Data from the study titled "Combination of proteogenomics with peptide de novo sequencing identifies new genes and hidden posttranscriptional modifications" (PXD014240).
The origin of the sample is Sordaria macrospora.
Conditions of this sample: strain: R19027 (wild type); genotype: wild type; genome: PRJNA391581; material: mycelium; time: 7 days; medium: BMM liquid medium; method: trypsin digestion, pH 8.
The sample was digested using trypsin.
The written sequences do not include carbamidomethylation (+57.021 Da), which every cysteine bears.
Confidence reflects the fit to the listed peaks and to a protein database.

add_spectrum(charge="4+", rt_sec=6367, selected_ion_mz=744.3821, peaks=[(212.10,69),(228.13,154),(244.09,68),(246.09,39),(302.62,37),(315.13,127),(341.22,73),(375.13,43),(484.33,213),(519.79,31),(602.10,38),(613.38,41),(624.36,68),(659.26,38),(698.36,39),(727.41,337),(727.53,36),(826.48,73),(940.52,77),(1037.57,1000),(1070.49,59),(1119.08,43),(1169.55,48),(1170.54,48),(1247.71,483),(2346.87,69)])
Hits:
- NLIEDLGDEAVMNEAIPLPNVNEPVLR (prob. 90%)
Elemental formula: C129H212N34O44S | Calculated monoisotopic mass: 2973.5117 Da | Share of listed intensity explained: 90% | Bonds covered: 12 of 26 | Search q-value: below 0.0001 | From protein: E3 ubiquitin ligase complex SCF subunit (SMACR_01944, A0A8S8ZGP0) | Position in protein: 37-63
Peak labels: y4 484.33; y5 613.38; y6 727.41; y7 826.48; y8 940.52; y9 1037.57; y11 1247.71; y11^2 624.36; b2 228.13; b3 341.22; b6 698.36; b10 1070.49; b11 1169.55; int. PN 212.10; int. NE 244.09; int. MN 246.09; int. NEA 315.13; int. MNE 375.13